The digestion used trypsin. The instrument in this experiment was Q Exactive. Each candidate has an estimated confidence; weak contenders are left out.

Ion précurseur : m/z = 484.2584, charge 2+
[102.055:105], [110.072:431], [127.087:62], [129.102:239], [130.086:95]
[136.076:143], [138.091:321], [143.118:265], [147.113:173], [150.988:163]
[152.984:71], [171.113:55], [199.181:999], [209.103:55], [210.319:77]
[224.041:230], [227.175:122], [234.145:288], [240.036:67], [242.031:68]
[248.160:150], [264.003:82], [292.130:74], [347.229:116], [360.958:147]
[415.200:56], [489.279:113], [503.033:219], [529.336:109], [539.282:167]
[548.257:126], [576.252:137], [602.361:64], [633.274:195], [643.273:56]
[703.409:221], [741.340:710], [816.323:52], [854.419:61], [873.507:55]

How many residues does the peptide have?
8 residues long.

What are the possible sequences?
LISDYQTK [almost certain, 99%]

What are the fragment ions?
y1-18 129.102
y1-17 130.086
imm Y 136.076
y1 147.113
a2 199.181
b2 227.175
y2 248.160
y4 539.282
y6 741.340
y7 854.419